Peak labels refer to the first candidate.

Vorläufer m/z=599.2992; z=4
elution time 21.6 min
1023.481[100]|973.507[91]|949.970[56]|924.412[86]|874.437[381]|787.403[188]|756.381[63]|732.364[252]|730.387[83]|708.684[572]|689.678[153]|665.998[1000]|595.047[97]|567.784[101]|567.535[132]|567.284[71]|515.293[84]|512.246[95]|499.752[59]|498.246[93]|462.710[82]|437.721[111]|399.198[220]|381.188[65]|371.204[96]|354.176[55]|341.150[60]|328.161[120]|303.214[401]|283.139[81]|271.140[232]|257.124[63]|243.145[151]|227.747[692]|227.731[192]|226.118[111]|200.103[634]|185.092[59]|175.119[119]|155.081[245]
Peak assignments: 175.12 y1; 303.21 y2; 515.29 y4; 730.39 y7; 787.40 y8; 874.44 y9; 437.72 y9++; 973.51 y10; 949.97 y21++; 666.00 y22+++; 689.68 y23+++; 708.68 y24+++; 732.36 y25+++; 567.28 y26++++; 200.10 b3; 271.14 b4; 328.16 b5; 399.20 b6; 381.19 b6-H2O; 243.15 a4; 371.20 a6; 595.05 prec-NH3++++; 185.09 internal-PS; 226.12 internal-GAP; 567.54 y26++++ isotope; 567.78 y26++++ 2nd isotope
Proposed sequence: GAAAGAPSSSGAHGVSGVVSGGSAPDKR 90%
Modified residues: none
Molecular formula: C97H160N34O37
Precursor mass error: -0.3 ppm
Matched intensity: 74%
Cleavages seen: 13 of 27
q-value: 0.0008
Observed mass: 2393.168 Da
Stretches of unproven order: G1-A2, S8-V18, G22-A24, P25-D26

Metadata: Protein cleavage by trypsin. Fragmentation was carried out by HCD.